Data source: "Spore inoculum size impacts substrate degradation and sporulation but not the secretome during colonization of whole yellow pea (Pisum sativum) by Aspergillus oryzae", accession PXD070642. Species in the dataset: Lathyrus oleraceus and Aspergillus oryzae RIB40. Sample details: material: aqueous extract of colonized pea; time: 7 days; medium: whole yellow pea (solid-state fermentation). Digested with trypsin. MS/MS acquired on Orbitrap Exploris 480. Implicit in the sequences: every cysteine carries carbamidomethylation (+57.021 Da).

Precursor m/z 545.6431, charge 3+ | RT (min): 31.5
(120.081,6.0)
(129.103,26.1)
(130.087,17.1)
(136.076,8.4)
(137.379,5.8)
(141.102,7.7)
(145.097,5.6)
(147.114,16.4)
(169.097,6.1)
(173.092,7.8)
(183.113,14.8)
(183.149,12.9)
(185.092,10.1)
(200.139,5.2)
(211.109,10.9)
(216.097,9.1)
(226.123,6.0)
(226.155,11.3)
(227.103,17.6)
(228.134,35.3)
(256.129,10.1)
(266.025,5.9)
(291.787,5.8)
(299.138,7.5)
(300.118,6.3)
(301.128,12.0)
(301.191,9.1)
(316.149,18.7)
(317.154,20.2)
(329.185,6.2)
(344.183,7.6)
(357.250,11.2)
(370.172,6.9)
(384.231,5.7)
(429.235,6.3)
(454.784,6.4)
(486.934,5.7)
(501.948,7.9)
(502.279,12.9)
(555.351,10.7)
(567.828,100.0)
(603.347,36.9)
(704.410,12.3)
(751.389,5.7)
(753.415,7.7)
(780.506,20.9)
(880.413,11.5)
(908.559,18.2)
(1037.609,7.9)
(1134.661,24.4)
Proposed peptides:
- LNTTAPEGAPKPTPLK (confident, 99%)
PTMs: none
Formula: C73H123N19O23
Theoretical neutral mass: 1633.9039 Da
Precursor error: +2.2 ppm
Intensity explained: 64%
Bond coverage: 10 of 15
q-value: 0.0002
From protein: Ribose-5-phosphate isomerase (AO090023000209, Q2UI33)
Residues whose order the peaks leave open: L1-N2, G8-A9, P10-K11, P12-T13, P14-L15
Ions assigned:
| m/z | ion |
|---|---|
| 129.10 | y1-H2O |
| 130.09 | y1-NH3 |
| 141.10 | internal AP-CO |
| 145.10 | internal TA-CO |
| 147.11 | y1 |
| 169.10 | internal AP |
| 173.09 | internal TA |
| 200.14 | a2 |
| 211.11 | b2-NH3 |
| 216.10 | internal NT |
| 226.16 | internal PK |
| 227.10 | internal PE |
| 228.13 | b2 |
| 301.19 | a3 |
| 329.19 | b3 |
| 357.25 | y3 |
| 454.78 | y9++ |
| 555.35 | y5 |
| 567.83 | y11++ |
| 603.35 | y12++ |
| 780.51 | y7 |
| 908.56 | y9 |
| 1037.61 | y10 |
| 1134.66 | y11 |